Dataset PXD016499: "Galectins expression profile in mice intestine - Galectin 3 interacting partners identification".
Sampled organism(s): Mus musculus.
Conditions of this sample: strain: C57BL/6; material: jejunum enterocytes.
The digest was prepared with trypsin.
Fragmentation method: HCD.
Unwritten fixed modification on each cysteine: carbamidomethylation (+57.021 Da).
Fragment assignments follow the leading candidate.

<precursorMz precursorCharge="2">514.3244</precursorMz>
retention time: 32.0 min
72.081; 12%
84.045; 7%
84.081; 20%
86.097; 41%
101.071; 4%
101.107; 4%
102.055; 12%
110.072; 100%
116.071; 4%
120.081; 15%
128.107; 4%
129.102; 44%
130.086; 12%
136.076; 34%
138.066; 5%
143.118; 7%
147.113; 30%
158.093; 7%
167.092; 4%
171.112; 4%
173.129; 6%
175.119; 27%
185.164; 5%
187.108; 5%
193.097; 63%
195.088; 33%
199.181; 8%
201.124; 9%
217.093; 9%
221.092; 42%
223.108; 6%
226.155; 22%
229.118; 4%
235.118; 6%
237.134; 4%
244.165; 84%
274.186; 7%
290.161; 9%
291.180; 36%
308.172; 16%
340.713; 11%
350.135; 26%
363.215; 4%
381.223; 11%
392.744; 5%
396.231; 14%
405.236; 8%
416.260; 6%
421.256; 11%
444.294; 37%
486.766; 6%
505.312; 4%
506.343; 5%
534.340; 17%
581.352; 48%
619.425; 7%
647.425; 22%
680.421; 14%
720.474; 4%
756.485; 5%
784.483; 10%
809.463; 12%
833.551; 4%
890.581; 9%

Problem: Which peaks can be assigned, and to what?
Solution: 147.113 = y(1); 244.165 = y(2); 381.223 = y(3); 720.474 = y(6); 890.581 = y(8); 195.088 = b(2); 308.172 = b(3); 421.256 = b(4); 534.340 = b(5); 647.425 = b(6); 784.483 = b(7); 392.744 = b(7)++; 129.102 = y(1)-H2O; 130.086 = y(1)-NH3; 226.155 = y(2)-H2O; 363.215 = y(3)-H2O; 290.161 = b(3)-H2O; 167.092 = a(2); 506.343 = a(5); 619.425 = a(6); 756.485 = a(7); 84.081 = imm K-NH3; 86.097 = imm L/I; 101.107 = imm K; 110.072 = imm H

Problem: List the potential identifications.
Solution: HGLLLIHPK
Confidence in the match: 0.99
Not ruled out: nothing close

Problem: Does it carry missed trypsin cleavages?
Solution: Zero.